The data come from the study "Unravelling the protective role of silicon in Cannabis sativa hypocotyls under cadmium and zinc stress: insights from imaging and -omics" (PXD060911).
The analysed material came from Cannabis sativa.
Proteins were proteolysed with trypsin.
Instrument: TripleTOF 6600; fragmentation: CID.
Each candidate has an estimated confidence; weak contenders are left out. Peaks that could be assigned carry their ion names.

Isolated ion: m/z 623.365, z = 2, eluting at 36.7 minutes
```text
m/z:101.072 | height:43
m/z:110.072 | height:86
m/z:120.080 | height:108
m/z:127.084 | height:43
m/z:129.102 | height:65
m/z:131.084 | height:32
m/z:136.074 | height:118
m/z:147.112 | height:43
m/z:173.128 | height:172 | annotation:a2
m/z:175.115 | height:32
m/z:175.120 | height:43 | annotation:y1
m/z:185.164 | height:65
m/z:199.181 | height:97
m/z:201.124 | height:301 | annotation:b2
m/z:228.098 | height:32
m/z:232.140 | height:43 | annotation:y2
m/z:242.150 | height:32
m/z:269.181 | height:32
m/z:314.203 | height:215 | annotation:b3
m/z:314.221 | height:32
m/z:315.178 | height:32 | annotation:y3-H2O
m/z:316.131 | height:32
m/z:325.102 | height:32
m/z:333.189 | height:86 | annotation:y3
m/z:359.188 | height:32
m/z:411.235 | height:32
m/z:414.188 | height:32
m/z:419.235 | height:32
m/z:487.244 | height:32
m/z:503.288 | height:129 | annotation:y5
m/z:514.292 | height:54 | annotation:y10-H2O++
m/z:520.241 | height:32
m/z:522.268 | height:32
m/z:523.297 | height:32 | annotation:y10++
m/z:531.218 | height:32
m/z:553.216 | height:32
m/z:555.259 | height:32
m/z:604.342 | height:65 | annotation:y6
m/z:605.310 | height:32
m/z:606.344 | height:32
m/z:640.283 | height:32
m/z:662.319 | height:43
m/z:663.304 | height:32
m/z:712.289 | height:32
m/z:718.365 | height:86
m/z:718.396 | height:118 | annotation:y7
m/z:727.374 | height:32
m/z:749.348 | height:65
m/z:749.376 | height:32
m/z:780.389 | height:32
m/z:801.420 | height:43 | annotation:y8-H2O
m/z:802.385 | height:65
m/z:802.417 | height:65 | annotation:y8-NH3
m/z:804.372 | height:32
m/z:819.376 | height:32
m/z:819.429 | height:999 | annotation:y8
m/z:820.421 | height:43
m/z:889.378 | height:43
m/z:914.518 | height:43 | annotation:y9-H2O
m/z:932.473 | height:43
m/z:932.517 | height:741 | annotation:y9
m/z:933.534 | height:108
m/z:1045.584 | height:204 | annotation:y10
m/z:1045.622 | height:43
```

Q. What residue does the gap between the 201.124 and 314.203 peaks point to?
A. The gap amounts to 113.079; the matching residue is leucine or isoleucine (L/I) at residue mass 113.084.

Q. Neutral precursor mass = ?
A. (m/z − 1.00728) × 2 = 1244.715 Da.

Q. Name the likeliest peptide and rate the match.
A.
1. SLIITNTGLTGR	0.99

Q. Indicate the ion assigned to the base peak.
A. The peak at m/z 819.429 is assigned to y8, which represents the last 8 residues (TNTGLTGR), charge 1+.

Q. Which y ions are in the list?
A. y1, y2, y3, y5, y6, y7, y8, y9 and y10.

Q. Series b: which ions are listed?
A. b2 and b3.

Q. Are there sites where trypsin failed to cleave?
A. No missed sites.